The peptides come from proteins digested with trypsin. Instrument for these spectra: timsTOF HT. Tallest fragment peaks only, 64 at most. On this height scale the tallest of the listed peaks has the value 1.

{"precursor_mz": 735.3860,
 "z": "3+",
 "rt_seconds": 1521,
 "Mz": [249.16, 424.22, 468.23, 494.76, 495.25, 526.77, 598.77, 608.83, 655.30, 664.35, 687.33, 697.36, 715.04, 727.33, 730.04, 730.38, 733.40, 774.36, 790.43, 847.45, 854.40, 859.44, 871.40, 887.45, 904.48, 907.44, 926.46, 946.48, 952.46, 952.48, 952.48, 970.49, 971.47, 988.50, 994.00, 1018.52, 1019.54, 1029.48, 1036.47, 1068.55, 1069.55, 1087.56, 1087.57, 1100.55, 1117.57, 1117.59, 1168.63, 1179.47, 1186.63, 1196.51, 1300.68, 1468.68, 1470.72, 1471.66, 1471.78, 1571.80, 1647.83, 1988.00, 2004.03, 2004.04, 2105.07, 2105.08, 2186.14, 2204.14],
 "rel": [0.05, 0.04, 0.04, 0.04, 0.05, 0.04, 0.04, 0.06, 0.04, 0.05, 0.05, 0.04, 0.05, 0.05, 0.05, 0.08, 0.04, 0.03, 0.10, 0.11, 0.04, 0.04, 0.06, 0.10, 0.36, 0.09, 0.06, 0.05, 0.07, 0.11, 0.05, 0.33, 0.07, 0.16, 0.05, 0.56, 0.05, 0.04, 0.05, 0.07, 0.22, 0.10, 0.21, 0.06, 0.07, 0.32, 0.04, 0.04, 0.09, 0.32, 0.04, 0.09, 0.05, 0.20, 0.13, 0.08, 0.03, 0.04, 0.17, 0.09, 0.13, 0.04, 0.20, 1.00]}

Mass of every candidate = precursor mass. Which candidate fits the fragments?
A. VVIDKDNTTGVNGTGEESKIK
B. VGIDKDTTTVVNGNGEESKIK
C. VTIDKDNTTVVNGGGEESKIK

It's C: VTIDKDNTTVVNGGGEESKIK. The counts of b and y ions that match are 3 for A, 5 for B and 17 for C.

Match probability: 0.99
Fragment annotation: 733.40 [y6]; 790.43 [y7]; 847.45 [y8]; 424.22 [y8++]; 904.48 [y9]; 1018.52 [y10]; 1117.59 [y11]; 608.83 [y12++]; 1647.83 [y16]; 2004.03 [y19]; 2105.07 [y20]; 887.45 [b8]; 988.50 [b9]; 494.76 [b9++]; 1087.56 [b10]; 1186.63 [b11]; 1300.68 [b12]; 1100.55 [y11-NH3]; 994.00 [y19-NH3++]; 970.49 [b9-H2O]; 971.47 [b9-NH3]; 1069.55 [b10-H2O]; 1168.63 [b11-H2O]; 2204.14 [precursor]